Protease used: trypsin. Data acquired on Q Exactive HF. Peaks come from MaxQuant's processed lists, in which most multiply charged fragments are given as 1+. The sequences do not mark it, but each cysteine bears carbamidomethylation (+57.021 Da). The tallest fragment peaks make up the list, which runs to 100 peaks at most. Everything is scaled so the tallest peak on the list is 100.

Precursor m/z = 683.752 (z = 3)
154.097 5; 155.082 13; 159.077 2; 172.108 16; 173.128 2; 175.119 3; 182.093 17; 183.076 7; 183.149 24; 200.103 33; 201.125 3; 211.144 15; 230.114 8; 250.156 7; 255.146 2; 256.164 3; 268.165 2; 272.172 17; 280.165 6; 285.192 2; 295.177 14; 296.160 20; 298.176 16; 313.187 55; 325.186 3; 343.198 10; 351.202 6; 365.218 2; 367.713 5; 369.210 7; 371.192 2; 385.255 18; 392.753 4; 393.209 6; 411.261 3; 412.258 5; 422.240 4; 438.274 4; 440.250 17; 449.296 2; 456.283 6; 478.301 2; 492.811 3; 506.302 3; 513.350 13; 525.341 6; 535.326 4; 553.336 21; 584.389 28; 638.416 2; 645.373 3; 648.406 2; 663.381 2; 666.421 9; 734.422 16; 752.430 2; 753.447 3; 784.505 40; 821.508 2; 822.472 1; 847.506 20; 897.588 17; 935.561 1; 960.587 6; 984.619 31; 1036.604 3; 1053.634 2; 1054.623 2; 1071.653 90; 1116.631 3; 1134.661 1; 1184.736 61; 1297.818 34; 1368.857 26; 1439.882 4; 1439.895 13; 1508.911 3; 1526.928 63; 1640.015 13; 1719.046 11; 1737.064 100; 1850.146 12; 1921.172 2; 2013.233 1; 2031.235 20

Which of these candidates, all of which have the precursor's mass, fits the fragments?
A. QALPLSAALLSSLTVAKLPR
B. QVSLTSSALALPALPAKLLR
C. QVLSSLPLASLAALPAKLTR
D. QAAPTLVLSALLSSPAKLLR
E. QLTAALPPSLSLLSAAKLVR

Candidate A. Looking at matched b and y ions, we get 24 for A, 2 for B, 2 for C, 9 for D and 3 for E.

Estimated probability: 99%
Fragment ions: {"y17": 1737.064, "y10": 1071.653, "y15": 1526.928, "y11": 1184.736, "b3": 313.187, "y7": 784.505, "y12": 1297.818, "b2": 200.103, "y9": 984.619, "y5": 584.389, "y13": 1368.857, "int(LP-CO)": 183.149, "int(PLSAAL)": 553.336, "b3-NH3": 296.160, "b9-H2O": 847.506, "y3": 385.255, "y8": 897.588, "b2-H2O": 182.093, "y2": 272.172, "int(PLSAA)": 440.250, "int(PLS)": 298.176, "a2": 172.108, "b8-H2O": 734.422, "int(LP)": 211.144, "b3-H2O": 295.177, "y4": 513.350, "y16": 1640.015, "y14": 1439.895, "y18": 1850.146, "y17-H2O": 1719.046, "int(LSAA)": 343.198, "int(SAA)": 230.114, "int(PLSA)": 369.210, "b2-NH3": 183.076, "b10-H2O": 960.587, "b4-NH3": 393.209, "int(PLS-H2O)": 280.165, "y7++": 392.753, "y1": 175.119, "int(LS)": 201.125, "int(LPLS)": 411.261, "int(AAL)": 256.164, "b5-NH3": 506.302, "y15-H2O": 1508.911, "y9++": 492.811, "b8": 752.430, "y19": 1921.172, "y10-NH3": 1054.623, "b7-H2O": 663.381, "int(SA)": 159.077, "y2-NH3": 255.146, "int(LS-CO)": 173.128, "y10-H2O": 1053.634, "y8++": 449.296, "a3": 285.192, "b12-H2O": 1134.661}